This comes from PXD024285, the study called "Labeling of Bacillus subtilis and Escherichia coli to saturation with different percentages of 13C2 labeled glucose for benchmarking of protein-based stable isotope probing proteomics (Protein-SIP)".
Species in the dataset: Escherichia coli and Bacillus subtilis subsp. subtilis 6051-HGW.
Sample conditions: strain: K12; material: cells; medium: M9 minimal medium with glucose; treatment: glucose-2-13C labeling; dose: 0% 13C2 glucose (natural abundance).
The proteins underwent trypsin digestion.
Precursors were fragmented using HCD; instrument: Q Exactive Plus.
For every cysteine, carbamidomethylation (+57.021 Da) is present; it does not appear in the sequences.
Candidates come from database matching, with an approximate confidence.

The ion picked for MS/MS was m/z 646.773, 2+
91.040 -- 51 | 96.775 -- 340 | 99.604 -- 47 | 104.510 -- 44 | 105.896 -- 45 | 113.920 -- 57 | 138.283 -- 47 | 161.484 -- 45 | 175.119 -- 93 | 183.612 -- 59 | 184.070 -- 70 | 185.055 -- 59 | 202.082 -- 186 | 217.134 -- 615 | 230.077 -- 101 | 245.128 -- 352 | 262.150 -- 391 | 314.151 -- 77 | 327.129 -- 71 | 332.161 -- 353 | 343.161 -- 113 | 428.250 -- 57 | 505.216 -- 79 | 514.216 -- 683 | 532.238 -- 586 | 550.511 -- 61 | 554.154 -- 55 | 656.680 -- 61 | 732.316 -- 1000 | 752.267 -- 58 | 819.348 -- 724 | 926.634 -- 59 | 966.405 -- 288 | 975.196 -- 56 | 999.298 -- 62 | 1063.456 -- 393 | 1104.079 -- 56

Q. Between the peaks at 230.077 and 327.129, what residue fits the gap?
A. The peaks are 97.052 apart, matching proline (P) with residue mass 97.053.

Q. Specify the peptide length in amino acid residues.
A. Residues: 11.

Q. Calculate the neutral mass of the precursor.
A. Evaluating 2 × (m/z − 1.00728) gives 1291.531 Da.

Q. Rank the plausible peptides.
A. NDPFSPEEDSR [99%]

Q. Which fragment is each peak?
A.
m/z 732.316: y(6)
m/z 819.348: y(7)
m/z 217.134: internal PF-CO
m/z 532.238: y(9)++
m/z 262.150: y(2)
m/z 332.161: internal PFS
m/z 245.128: internal PF
m/z 202.082: a(2)
m/z 230.077: b(2)
m/z 175.119: y(1)
m/z 314.151: internal PFS-H2O
m/z 327.129: b(3)

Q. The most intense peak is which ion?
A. The ion at m/z 732.316 is y(6), corresponding to the last 6 residues (PEEDSR), charge 1+.

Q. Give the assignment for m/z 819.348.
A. m/z 819.348 = y(7); the last 7 residues (SPEEDSR), charge 1+.

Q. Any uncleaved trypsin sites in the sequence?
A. No missed sites.

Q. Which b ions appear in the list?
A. b2 and b3.